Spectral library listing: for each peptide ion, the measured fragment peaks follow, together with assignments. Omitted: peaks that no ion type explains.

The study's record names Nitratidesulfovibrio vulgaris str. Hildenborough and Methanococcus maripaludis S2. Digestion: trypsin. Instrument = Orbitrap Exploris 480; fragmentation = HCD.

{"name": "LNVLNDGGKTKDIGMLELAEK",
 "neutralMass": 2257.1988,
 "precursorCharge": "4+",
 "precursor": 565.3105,
 "mass": [909.971, 228.135, 129.102, 966.511, 186.124, 890.468, 852.953, 185.165, 795.435, 644.675, 702.406, 589.321, 214.119, 147.113, 606.981, 460.278, 211.108, 327.204, 677.703, 901.465, 213.160, 347.195, 704.390, 833.444, 200.140, 276.155, 104.053, 715.718],
 "abundance": [1000, 762, 733, 721, 616, 482, 413, 408, 397, 350, 323, 311, 276, 264, 263, 245, 217, 211, 211, 204, 177, 158, 155, 152, 142, 128, 126, 111],
 "ion": ["y17^2", "b2", "y1-18", "y18^2", "GK internal", "y8", "y16^2", "VL-28 internal", "y15^2", "y18^3", "y6", "y5", "NV internal", "y1", "y17^3", "y4", "b2-17", "b3", "y19^3", "y17-17^2", "VL internal", "y3", "b14-18^2", "y7", "a2", "y2", "imm M", "y20^3"]}
Assignment confidence: 0.99

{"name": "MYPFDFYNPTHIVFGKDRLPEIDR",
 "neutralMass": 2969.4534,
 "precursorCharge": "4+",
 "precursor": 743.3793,
 "mass": [267.117, 947.022, 670.104, 670.352, 669.847, 811.425, 892.797, 217.134, 136.076, 120.081, 1004.048, 360.157, 860.448, 773.414, 175.120, 1085.579, 722.898, 779.448, 632.018, 847.979, 110.072, 673.375, 245.129, 295.111, 773.078, 1216.631, 631.688, 669.706, 104.053, 898.500, 1159.101, 995.537, 724.065],
 "abundance": [1000, 786, 771, 632, 574, 497, 483, 435, 423, 381, 359, 352, 294, 293, 283, 273, 269, 241, 227, 212, 207, 202, 198, 193, 179, 176, 170, 155, 152, 114, 100, 97, 96],
 "ion": ["a2", "y16^2", "y22^4 iso1", "y22^4 iso2", "y22^4", "y20^3", "y22^3", "PF-28 internal", "imm Y", "imm F", "y17^2", "PFD internal", "y21^3", "y19^3 iso1", "y1", "y18^2", "y12^2", "y13^2", "y16^3 iso1", "y14^2", "imm H", "y11^2", "PF internal", "b2", "y19^3", "y20^2", "y16^3", "y17^3", "imm M", "y7", "y19^2", "y8-18", "y18^3"]}
Assignment confidence: 0.99

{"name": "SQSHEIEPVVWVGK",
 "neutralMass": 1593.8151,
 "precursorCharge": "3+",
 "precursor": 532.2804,
 "mass": [588.351, 811.359, 682.318, 784.475, 392.740, 569.232, 489.282, 129.102, 204.135, 303.204, 187.108, 102.055, 687.421, 454.710, 216.098, 482.276, 147.113, 296.195, 406.184, 354.141, 159.093, 581.343, 440.189, 385.224],
 "abundance": [1000, 819, 754, 723, 722, 692, 690, 611, 462, 432, 392, 348, 335, 325, 219, 187, 186, 179, 171, 169, 160, 138, 127, 116],
 "ion": ["y5", "b7", "b6", "y7", "y7^2", "b5", "y4", "y1-18", "y2", "y3", "y2-17", "imm E", "y6", "b8^2", "b2", "PVVW internal", "y1", "PVV internal", "b7^2", "SHE internal", "imm W", "PVVWV internal", "b4", "VVW internal"]}
Assignment confidence: 0.99

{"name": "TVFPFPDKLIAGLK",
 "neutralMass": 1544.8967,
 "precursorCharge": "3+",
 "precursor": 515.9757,
 "mass": [173.129, 954.600, 673.399, 217.134, 477.804, 120.081, 245.129, 201.124, 599.863, 551.338, 1101.667, 129.102, 147.112, 501.345, 388.257, 742.520, 614.425, 317.219, 130.087, 400.247, 449.267, 857.543, 1198.719, 638.385, 341.182, 664.890, 260.198, 664.395, 348.194, 468.796],
 "abundance": [1000, 623, 534, 333, 326, 321, 292, 288, 275, 195, 128, 116, 69, 63, 56, 52, 50, 44, 42, 38, 36, 34, 28, 27, 27, 26, 20, 18, 15, 15],
 "ion": ["a2", "y9", "y12^2", "FP-28 internal", "y9^2", "imm F", "FP internal", "b2", "y11^2", "y10^2", "y10", "y1-18", "y1", "y5", "y4", "y7", "y6", "y3", "y1-17", "y11^3", "y12^3", "y8", "y11", "PDKLIA internal", "PDK internal", "y12-17^2", "y2", "y12-18^2", "b3", "y9-18^2"]}
Assignment confidence: 0.99